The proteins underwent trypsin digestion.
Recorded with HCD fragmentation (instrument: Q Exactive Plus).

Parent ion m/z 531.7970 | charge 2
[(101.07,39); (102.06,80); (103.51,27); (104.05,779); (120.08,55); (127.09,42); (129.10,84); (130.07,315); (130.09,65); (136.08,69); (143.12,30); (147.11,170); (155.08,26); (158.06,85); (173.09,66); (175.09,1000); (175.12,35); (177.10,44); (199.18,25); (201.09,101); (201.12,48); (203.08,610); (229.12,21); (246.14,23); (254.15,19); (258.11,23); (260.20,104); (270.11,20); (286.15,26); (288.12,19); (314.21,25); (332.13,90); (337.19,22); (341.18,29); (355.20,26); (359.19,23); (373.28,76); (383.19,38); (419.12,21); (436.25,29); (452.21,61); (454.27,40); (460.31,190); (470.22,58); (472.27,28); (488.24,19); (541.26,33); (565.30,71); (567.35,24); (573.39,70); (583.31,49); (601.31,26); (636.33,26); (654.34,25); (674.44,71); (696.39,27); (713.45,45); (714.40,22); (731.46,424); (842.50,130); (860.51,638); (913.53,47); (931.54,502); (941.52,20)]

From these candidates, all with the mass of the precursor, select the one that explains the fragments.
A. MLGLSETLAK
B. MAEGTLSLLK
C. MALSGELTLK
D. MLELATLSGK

Option: B; peptide: MAEGTLSLLK. Count the b and y ions that match: 2 for A, 11 for B, 5 for C and 2 for D.

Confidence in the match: secure
Annotation: 147.11 y1 | 260.20 y2 | 373.28 y3 | 460.31 y4 | 573.39 y5 | 674.44 y6 | 731.46 y7 | 860.51 y8 | 931.54 y9 | 203.08 b2 | 332.13 b3 | 129.10 y1-H2O | 130.09 y1-NH3 | 713.45 y7-H2O | 842.50 y8-H2O | 913.53 y9-H2O | 175.09 a2 | 173.09 AE-CO internal | 201.09 AE internal | 201.12 LS internal | 258.11 AEG internal | 270.11 EGT-H2O internal | 288.12 EGT internal | 314.21 LSL internal | 359.19 GTLS internal | 102.06 imm(E) | 104.05 imm(M)